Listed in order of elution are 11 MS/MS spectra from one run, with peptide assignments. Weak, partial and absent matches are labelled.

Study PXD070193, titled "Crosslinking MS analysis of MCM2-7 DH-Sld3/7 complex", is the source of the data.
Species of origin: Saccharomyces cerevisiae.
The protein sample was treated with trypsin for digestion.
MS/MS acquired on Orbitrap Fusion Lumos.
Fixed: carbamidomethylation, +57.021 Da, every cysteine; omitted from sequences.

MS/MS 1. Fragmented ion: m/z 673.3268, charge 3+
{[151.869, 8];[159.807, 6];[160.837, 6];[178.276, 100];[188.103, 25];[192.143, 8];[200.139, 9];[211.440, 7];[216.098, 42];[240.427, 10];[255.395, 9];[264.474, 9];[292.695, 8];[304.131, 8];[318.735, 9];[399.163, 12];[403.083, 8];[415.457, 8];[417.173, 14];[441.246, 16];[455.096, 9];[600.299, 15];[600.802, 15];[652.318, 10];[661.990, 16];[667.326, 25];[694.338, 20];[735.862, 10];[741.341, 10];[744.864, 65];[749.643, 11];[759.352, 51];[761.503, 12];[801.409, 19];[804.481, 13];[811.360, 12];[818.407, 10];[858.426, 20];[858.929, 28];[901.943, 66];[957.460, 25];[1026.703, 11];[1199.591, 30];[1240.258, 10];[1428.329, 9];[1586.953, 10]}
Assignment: NTSNITSTPTNKPPEN[Deamidated]SSK (0.80)
Neutral mass: 2016.959 Da
Interpreted peaks: y(7) (759.35); y(11) (1199.59); y(11)^2 (600.30); y(13)^2 (694.34); y(14)^2 (744.86); y(15)^2 (801.41); y(16)^2 (858.43); y(17)^2 (901.94); b(2) (216.10); b(4) (417.17); y(7)-H2O (741.34); y(14)-H2O^2 (735.86); b(4)-H2O (399.16); a(2) (188.10); prec-H2O^3 (667.33); internal-PTNK (441.25); y(11)^2+i (600.80); y(16)^2+i (858.93)

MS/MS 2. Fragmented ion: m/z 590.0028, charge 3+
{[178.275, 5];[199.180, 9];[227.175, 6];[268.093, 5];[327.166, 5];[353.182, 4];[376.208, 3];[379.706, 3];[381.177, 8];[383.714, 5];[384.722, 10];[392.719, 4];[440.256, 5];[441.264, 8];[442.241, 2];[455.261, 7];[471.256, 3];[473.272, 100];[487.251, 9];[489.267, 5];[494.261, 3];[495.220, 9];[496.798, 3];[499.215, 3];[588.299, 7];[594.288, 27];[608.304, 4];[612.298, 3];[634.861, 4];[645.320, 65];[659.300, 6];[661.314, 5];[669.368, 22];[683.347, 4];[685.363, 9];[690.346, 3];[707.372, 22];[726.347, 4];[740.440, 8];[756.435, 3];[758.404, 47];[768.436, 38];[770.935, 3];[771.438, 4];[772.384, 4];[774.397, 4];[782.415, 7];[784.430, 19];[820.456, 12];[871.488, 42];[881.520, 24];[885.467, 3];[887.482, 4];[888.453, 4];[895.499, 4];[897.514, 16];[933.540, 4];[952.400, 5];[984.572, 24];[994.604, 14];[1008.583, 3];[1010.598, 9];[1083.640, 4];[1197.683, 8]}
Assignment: unassigned
Neutral mass: 1766.987 Da

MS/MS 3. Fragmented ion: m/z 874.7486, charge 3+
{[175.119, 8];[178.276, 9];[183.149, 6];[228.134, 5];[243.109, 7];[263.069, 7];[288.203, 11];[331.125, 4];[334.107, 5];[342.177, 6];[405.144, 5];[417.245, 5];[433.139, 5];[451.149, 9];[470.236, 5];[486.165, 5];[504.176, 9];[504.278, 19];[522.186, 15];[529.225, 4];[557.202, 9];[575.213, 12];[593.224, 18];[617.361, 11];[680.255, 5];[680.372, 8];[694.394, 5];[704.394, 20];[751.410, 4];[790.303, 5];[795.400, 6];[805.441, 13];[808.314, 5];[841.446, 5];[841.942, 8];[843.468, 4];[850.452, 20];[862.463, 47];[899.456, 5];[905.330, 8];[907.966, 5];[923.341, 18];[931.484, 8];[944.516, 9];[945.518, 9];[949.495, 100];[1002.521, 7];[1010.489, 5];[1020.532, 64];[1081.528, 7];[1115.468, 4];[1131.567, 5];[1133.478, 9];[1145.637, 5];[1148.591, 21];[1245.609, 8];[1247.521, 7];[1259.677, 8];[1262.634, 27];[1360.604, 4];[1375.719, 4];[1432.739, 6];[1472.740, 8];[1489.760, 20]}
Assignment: STM[Oxidation]DAASQDPIGGLNQASGTSLSEIR (0.99)
PTMs: oxidation on M3 | Chemical formula: C105H176N32O44S | Explained intensity: 86% | Backbone bonds with an ion: 21 of 25 | Neutral mass: 2621.224 Da | Stretches of unproven order: S1-D4, P10-I11
Interpreted peaks: y(1) (175.12); y(2) (288.20); y(3) (417.25); y(4) (504.28); y(5) (617.36); y(6) (704.39); y(7) (805.44); y(8) (862.46); y(9) (949.50); y(10) (1020.53); y(11) (1148.59); y(12) (1262.63); y(13) (1375.72); y(14) (1432.74); y(15) (1489.76); y(17)^2 (850.45); y(18)^2 (907.97); b(4) (451.15); b(5) (522.19); b(6) (593.22); b(7) (680.26); b(8) (808.31); b(9) (923.34); b(11) (1133.48); b(13) (1247.52); b(14) (1360.60); y(9)-H2O (931.48); y(10)-H2O (1002.52); y(11)-NH3 (1131.57); y(12)-NH3 (1245.61); y(15)-NH3 (1472.74); y(17)-H2O^2 (841.45); y(17)-NH3^2 (841.94); y(18)-NH3^2 (899.46); b(4)-H2O (433.14); b(5)-H2O (504.18); b(6)-CH4SO (529.23); b(6)-H2O (575.21); b(8)-H2O (790.30); b(9)-H2O (905.33); b(11)-H2O (1115.47); internal-LN (228.13); internal-NQ (243.11); internal-M[Oxidation]D (263.07); internal-SQD (331.13); internal-M[Oxidation]DA (334.11); internal-GGLN (342.18); internal-M[Oxidation]DAA (405.14)

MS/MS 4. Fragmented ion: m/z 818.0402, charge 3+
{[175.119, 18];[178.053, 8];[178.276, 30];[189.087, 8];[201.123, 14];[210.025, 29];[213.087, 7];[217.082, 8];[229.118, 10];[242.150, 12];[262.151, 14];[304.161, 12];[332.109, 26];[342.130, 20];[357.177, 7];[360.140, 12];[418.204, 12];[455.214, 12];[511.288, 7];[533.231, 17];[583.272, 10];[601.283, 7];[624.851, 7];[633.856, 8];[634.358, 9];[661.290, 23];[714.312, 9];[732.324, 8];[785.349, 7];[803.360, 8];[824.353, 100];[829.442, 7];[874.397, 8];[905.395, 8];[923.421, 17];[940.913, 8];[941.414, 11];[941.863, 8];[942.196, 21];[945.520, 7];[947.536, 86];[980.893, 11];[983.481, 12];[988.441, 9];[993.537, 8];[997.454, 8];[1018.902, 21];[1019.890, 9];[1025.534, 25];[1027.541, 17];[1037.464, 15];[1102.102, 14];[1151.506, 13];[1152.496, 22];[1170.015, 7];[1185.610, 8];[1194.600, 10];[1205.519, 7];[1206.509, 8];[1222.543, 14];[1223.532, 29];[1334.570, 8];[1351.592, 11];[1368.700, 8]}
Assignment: ETELQMAANLQAN[Deamidated]NVYQDNER (0.60); ETELQMAANLQ[Deamidated]ANNVYQDNER (0.35)
The doubt is over which residue is modified.
Neutral mass: 2451.099 Da
Interpreted peaks, assuming the first: y(1) (175.12); y(2) (304.16); y(3) (418.20); y(4) (533.23); y(5) (661.29); y(6) (824.35); y(7) (923.42); y(8) (1037.46); y(9) (1152.50); y(10) (1223.53); y(11) (1351.59); b(3) (360.14); b(5) (601.28); b(6) (732.32); b(7) (803.36); b(8) (874.40); b(9) (988.44); y(10)-H2O (1205.52); y(10)-NH3 (1206.51); y(11)-NH3 (1334.57); b(2)-H2O (213.09); b(3)-H2O (342.13); b(4)-H2O (455.21); b(5)-H2O (583.27); b(6)-H2O (714.31); b(7)-H2O (785.35); internal-LQ (242.15)

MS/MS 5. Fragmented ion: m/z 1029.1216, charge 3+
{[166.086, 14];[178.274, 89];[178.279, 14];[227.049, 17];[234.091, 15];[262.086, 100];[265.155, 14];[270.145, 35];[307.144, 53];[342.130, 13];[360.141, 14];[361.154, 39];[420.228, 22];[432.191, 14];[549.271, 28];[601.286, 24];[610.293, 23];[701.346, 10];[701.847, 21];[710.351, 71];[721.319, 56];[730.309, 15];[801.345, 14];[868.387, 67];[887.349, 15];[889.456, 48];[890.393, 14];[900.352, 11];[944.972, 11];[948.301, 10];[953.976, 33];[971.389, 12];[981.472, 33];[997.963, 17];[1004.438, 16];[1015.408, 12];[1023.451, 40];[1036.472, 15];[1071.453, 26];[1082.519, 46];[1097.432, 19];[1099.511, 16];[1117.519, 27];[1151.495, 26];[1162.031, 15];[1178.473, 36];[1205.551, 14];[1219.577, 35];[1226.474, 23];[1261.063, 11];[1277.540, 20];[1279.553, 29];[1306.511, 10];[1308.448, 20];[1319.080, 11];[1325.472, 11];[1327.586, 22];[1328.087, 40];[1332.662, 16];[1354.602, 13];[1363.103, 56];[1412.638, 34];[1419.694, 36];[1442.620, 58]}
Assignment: ETELQM[Oxidation]AANLQANNVYQDNERDQEVF (0.90)
PTMs: oxidation on M6 | Chemical formula: C128H197N37O50S | Explained intensity: 22% | Backbone bonds with an ion: 11 of 25 | Neutral mass: 3084.343 Da | Stretches of unproven order: E1-E3, L4-Q5, M6-A8, Q11-V15, N19-E24
Interpreted peaks: y(1) (166.09); y(2) (265.16); y(8) (1036.47); y(9) (1151.50); y(10) (1279.55); y(11) (1442.62); b(3) (360.14); b(5) (601.29); b(8) (890.39); b(9) (1004.44); b(10) (1117.52); b(3)-H2O (342.13); b(6)-H2O (730.31); b(7)-H2O (801.35); b(10)-H2O (1099.51); b(13)-H2O (1412.64); prec-NH3^3 (1023.45)

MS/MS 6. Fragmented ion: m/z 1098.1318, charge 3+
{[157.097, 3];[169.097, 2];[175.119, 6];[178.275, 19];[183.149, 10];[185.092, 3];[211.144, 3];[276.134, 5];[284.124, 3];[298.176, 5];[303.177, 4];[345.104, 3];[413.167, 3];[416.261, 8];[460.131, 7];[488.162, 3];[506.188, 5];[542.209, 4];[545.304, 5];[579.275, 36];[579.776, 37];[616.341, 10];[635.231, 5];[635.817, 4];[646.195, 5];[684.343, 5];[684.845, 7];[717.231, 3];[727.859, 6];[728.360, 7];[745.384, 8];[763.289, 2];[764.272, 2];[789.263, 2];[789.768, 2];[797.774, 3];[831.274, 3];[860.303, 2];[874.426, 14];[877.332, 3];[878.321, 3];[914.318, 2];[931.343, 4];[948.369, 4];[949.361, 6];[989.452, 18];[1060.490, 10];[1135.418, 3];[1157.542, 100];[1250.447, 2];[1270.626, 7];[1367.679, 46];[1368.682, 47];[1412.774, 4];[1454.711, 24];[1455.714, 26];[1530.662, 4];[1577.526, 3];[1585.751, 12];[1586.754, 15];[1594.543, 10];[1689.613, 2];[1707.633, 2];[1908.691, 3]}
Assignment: FQDDEQN[Deamidated]AGEDDNDIMSPLPADEEAELQR (0.55); FQDDEQ[Deamidated]NAGEDDNDIMSPLPADEEAELQR (0.20)
The doubt is over which residue is modified.
Neutral mass: 3291.374 Da
Interpreted peaks, assuming the first: y(1) (175.12); y(2) (303.18); y(3) (416.26); y(4) (545.30); y(5) (616.34); y(6) (745.38); y(7) (874.43); y(8) (989.45); y(9) (1060.49); y(10) (1157.54); y(10)^2 (579.28); y(11) (1270.63); y(11)^2 (635.82); y(12) (1367.68); y(12)^2 (684.34); y(13) (1454.71); y(13)^2 (727.86); y(14) (1585.75); b(2) (276.13); b(4) (506.19); b(5) (635.23); b(6) (763.29); b(7) (878.32); b(8) (949.36); b(10) (1135.42); b(11) (1250.45); b(14) (1594.54); b(15) (1707.63); y(6)-NH3 (728.36); b(7)-H2O (860.30); b(8)-H2O (931.34); b(14)-NH3 (1577.53); b(15)-H2O (1689.61); internal-SP-CO (157.10); internal-PA (169.10); internal-PL-CO (183.15); internal-SP (185.09); internal-PL (211.14); internal-PAD (284.12); internal-SPL (298.18); internal-DDN (345.10); internal-PADE (413.17); internal-DDND (460.13); internal-QDDE (488.16); internal-PADEE (542.21); y(10)^2+i (579.78); y(12)^2+i (684.85); y(12)+i (1368.68); y(13)+i (1455.71); y(14)+i (1586.75)

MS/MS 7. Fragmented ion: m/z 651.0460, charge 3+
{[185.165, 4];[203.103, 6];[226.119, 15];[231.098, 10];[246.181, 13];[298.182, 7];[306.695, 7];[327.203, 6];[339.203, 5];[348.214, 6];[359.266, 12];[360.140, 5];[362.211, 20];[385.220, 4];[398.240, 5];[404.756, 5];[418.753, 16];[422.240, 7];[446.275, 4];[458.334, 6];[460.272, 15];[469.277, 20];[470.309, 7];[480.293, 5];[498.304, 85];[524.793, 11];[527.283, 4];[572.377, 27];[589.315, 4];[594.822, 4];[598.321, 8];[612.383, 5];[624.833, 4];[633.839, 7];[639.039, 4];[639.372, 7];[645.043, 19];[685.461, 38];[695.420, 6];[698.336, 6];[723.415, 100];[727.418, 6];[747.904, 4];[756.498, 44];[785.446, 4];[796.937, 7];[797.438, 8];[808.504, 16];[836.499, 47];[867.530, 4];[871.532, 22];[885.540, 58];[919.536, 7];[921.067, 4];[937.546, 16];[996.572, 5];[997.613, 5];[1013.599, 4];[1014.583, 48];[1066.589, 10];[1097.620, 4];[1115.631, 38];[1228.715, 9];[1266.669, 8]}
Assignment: ERVIPQLTQ[Deamidated]EAINVIVK (0.99)
PTMs: deamidation on Q9 | Chemical formula: C87H151N23O27 | Explained intensity: 89% | Backbone bonds with an ion: 13 of 16 | Neutral mass: 1950.116 Da | Stretches of unproven order: E1-V3, V16-K17
Interpreted peaks: y(2) (246.18); y(3) (359.27); y(4) (458.33); y(5) (572.38); y(6) (685.46); y(7) (756.50); y(8) (885.54); y(9) (1014.58); y(10) (1115.63); y(11) (1228.72); y(13)^2 (727.42); b(3) (385.22); b(4) (498.30); b(5)^2 (298.18); b(6) (723.42); b(6)^2 (362.21); b(7) (836.50); b(7)^2 (418.75); b(8) (937.55); b(8)^2 (469.28); b(9) (1066.59); b(10)^2 (598.32); b(11) (1266.67); b(11)^2 (633.84); b(14)^2 (796.94); y(8)-H2O (867.53); y(9)-H2O (996.57); y(10)-H2O (1097.62); b(4)-H2O (480.29); b(8)-H2O (919.54); b(8)-H2O^2 (460.27); b(9)-H2O^2 (524.79); b(10)-H2O^2 (589.32); b(11)-H2O^2 (624.83); a(4) (470.31); a(6) (695.42); a(7) (808.50); prec-H2O^3 (645.04); internal-TQ[Deamidated]-CO (203.10); internal-PQ (226.12); internal-TQ[Deamidated] (231.10); internal-INV (327.20); internal-IPQ (339.20); internal-TQ[Deamidated]E (360.14); internal-AINV (398.24); internal-PQLTQ[Deamidated]E (698.34); b(14)^2+i (797.44)

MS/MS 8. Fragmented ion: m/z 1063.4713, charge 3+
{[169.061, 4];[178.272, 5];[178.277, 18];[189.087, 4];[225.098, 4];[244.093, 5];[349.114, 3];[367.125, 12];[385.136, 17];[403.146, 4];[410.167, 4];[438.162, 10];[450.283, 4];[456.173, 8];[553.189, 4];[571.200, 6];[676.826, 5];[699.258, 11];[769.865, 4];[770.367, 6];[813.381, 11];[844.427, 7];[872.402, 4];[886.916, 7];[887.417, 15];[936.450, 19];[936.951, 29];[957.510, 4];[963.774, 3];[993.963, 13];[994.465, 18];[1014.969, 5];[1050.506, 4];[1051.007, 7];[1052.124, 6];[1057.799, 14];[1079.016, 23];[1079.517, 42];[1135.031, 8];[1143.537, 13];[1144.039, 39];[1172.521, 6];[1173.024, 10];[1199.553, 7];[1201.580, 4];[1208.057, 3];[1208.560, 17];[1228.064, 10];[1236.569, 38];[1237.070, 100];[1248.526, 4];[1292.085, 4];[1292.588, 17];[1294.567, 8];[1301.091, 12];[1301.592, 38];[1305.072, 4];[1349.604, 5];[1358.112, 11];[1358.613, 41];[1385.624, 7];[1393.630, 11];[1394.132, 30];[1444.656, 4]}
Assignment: EGN[Deamidated]TANEGEEGLDVFSWTEEEEREFRK (0.90)
PTMs: deamidation on N3 | Chemical formula: C135H198N36O54 | Explained intensity: 66% | Backbone bonds with an ion: 15 of 26 | Neutral mass: 3187.392 Da | Stretches of unproven order: E1-T4, T18-E24, F25-K27
Interpreted peaks: y(3) (450.28); y(10)^2 (676.83); y(11)^2 (769.87); y(12)^2 (813.38); y(13)^2 (886.92); y(14)^2 (936.45); y(15)^2 (993.96); y(16)^2 (1050.51); y(17)^2 (1079.02); y(18)^2 (1143.54); y(19)^2 (1208.06); y(20)^2 (1236.57); y(21)^2 (1301.09); y(22)^2 (1358.11); y(23)^2 (1393.63); b(4) (403.15); y(18)-NH3^2 (1135.03); y(19)-NH3^2 (1199.55); y(20)-NH3^2 (1228.06); y(21)-H2O^2 (1292.09); y(21)-NH3^2 (1292.59); y(22)-NH3^2 (1349.60); b(2)-H2O (169.06); b(4)-H2O (385.14); b(5)-H2O (456.17); b(6)-NH3 (571.20); b(7)-H2O (699.26); prec-NH3^3 (1057.80); y(11)^2+i (770.37); y(13)^2+i (887.42); y(14)^2+i (936.95); y(15)^2+i (994.47); y(16)^2+i (1051.01); y(17)^2+i (1079.52); y(20)^2+i (1237.07); y(23)^2+i (1394.13)

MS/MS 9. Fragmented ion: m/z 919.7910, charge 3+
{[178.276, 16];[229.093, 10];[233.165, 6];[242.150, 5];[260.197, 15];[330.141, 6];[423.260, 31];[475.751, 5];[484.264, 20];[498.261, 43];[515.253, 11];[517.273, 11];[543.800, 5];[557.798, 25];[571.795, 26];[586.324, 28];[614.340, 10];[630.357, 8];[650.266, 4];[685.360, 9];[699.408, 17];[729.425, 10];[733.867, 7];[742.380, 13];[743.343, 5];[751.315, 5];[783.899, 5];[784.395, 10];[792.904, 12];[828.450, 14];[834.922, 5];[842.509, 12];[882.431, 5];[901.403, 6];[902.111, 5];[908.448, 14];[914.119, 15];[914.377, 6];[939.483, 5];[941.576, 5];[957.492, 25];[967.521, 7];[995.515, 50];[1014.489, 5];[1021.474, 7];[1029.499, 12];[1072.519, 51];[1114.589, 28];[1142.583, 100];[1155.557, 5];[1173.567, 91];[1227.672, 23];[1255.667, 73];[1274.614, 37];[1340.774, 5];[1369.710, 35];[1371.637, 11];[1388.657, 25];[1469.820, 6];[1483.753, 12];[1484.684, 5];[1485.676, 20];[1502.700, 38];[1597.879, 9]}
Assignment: KILD[Dehydrated]EREEFINNTTDEELYYIK (0.30); KILDERE[Dehydrated]EFINNTTDEELYYIK (0.20); KILDEREE[Dehydrated]FINNTTDEELYYIK (0.20); KILDE[Dehydrated]REEFINNTTDEELYYIK (0.20)
The doubt is over which residue is modified.
Neutral mass: 2756.351 Da
Interpreted peaks, assuming the first: y(2) (260.20); y(3) (423.26); y(4) (586.32); y(5) (699.41); y(6) (828.45); y(7) (957.49); y(8) (1072.52); y(9) (1173.57); y(10) (1274.61); y(11) (1388.66); y(12) (1502.70); b(8) (995.52); b(8)^2 (498.26); b(9) (1142.58); b(9)^2 (571.80); b(10) (1255.67); b(11) (1369.71); b(11)^2 (685.36); b(12) (1483.75); b(12)^2 (742.38); b(13)^2 (792.90); y(7)-H2O (939.48); y(9)-H2O (1155.56); y(11)-NH3 (1371.64); y(12)-H2O (1484.68); y(12)-NH3 (1485.68); y(12)-NH3^2 (743.34); b(12)-NH3^2 (733.87); b(13)-H2O^2 (783.90); b(13)-NH3^2 (784.40); b(14)-NH3^2 (834.92); b(17)-NH3^2 (1021.47); a(8) (967.52); a(9) (1114.59); a(10) (1227.67); prec-NH3^3 (914.12); internal-NN (229.09); internal-NNT (330.14)

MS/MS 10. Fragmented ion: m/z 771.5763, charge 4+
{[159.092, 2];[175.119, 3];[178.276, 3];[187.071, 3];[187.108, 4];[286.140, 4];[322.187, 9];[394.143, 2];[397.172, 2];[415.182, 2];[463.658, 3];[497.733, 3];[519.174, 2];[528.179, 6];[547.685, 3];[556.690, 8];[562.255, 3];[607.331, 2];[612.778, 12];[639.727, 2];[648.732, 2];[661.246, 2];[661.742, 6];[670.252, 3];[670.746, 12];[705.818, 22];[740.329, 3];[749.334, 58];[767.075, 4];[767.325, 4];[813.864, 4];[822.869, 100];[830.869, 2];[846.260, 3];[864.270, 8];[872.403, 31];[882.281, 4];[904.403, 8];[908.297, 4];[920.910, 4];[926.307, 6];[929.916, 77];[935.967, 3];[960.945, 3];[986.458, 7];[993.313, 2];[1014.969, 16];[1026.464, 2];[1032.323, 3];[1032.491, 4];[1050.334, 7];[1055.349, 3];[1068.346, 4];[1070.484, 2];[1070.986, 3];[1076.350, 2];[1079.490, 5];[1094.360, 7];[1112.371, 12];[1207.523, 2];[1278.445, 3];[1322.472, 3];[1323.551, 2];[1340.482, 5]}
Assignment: EGNTANEGEEGLDVFSWTEEEEREFR, carrying an aluminium ion in place of three protons (+23.958 Da) at an undetermined site (0.90)
Neutral mass: 3082.276 Da
Interpreted peaks: y(1) (175.12); y(2) (322.19); y(4) (607.33); y(7)^2 (497.73); y(8)^2 (562.26); y(9)^2 (612.78); y(10)^2 (705.82); y(11)^2 (749.33); y(12)^2 (822.87); y(13)^2 (872.40); y(14)^2 (929.92); y(15)^2 (986.46); y(16)^2 (1014.97); y(17)^2 (1079.49); b(2) (187.07); b(9) (926.31); b(10) (1055.35); b(11) (1112.37); b(13) (1340.48); y(9)-NH3 (1207.52); y(11)-H2O^2 (740.33); y(12)-H2O^2 (813.86); y(14)-H2O^2 (920.91); y(17)-H2O^2 (1070.48); y(17)-NH3^2 (1070.99); b(9)-H2O (908.30); b(11)-H2O (1094.36); b(13)-H2O (1322.47); prec-H2O^4 (767.08); internal-GLD (286.14); internal-EGLD (415.18); immonium W (159.09); prec-H2O^4+i (767.33)

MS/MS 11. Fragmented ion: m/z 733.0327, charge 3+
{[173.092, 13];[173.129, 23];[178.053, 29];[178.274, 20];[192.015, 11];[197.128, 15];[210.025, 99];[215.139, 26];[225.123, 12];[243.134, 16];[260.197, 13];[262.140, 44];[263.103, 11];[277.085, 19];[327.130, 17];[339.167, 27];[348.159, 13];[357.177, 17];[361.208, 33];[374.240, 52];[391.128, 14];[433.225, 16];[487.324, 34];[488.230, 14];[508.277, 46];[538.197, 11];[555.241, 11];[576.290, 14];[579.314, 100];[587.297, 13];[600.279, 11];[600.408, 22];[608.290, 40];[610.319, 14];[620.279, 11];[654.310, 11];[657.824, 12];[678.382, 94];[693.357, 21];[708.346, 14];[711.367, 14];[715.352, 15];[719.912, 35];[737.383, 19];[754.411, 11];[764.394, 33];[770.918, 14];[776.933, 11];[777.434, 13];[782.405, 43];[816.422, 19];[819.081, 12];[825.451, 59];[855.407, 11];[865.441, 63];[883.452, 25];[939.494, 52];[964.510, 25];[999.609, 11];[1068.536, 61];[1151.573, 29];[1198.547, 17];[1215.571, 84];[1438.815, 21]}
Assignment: no confident match
Neutral mass: 2196.076 Da